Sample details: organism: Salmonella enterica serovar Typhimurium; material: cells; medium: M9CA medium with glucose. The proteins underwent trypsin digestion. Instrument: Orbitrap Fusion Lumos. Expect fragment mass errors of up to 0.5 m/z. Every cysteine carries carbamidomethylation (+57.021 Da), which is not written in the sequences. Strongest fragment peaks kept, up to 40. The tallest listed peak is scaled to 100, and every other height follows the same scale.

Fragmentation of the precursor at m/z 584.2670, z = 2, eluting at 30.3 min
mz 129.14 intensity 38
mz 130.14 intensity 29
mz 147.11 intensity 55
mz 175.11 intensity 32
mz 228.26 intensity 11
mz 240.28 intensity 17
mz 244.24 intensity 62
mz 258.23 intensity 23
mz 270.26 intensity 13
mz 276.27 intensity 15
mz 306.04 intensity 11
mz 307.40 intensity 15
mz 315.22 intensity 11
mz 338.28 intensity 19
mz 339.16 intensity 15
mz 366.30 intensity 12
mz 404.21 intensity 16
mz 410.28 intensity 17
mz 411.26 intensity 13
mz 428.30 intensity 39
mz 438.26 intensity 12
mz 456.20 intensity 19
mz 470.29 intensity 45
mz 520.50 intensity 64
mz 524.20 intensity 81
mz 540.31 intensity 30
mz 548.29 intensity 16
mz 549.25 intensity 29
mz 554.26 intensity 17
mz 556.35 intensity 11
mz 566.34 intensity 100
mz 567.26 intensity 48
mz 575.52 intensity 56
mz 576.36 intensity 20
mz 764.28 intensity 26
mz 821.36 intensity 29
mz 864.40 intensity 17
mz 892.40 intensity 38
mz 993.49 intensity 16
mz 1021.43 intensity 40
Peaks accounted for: 129.14 = a1; 147.11 = y1; 276.27 = y2; 404.21 = y4; 575.52 = parent-H2O++; 764.28 = b6; 821.36 = b7; 864.40 = y8-H2O or a8; 892.40 = b8; 993.49 = y9-H2O or a9; 1021.43 = b9
Rank 1: REEYGEGAEK 90%
Modifications: none
Formula: C48H74N14O20
Calculated monoisotopic mass: 1166.5204 Da
Error: -0.8 ppm
Intensity explained: 29%
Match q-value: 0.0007
Observed mass: 1166.519 Da
Residues whose order the peaks leave open: R1-E6